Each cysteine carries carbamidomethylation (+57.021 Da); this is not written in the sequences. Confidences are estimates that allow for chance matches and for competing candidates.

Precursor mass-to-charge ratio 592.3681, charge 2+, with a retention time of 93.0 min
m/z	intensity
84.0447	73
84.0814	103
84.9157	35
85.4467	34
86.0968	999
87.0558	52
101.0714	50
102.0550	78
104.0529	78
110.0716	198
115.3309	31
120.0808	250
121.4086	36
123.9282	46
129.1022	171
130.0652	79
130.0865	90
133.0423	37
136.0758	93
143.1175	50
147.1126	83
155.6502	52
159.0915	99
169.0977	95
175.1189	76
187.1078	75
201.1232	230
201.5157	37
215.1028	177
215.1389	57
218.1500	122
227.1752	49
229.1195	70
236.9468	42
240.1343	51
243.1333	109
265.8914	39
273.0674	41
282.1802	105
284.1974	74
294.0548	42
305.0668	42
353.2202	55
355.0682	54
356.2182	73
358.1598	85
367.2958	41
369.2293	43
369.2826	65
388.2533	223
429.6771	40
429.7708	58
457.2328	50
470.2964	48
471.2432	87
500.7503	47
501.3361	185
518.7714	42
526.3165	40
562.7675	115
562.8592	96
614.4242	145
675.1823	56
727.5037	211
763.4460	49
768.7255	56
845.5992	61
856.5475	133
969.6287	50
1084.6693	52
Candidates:
- VDLELLLGIAK [99%]
Backbone bonds with an ion: 9 of 10
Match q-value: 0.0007
Termini: one end was not made by the enzyme
Residues whose order the peaks leave open: G8-I9
Fragment ions: [(147.1126, "y1+"), (218.1500, "y2+"), (388.2533, "y4+"), (501.3361, "y5+"), (614.4242, "y6+"), (727.5037, "y7+"), (856.5475, "y8+"), (969.6287, "y9+"), (1084.6693, "y10+"), (215.1028, "b2+"), (457.2328, "b4+"), (129.1022, "y1-H2O+"), (130.0865, "y1-NH3+"), (201.1232, "y2-NH3+"), (187.1078, "a2+"), (215.1389, "int LE-CO"), (227.1752, "int LL"), (229.1195, "int DL"), (243.1333, "int LE"), (284.1974, "int LLG"), (356.2182, "int LEL"), (358.1598, "int DLE"), (471.2432, "int DLEL"), (84.0447, "immonium E-H2O"), (84.0814, "immonium K-NH3"), (86.0968, "immonium L/I"), (102.0550, "immonium E")]

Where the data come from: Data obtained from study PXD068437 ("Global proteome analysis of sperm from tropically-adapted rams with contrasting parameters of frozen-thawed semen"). organism=Ovis aries. Recorded for this sample: strain: hair sheep. Protein digestion was performed with trypsin. Mass spectrometer used: Q Exactive Plus.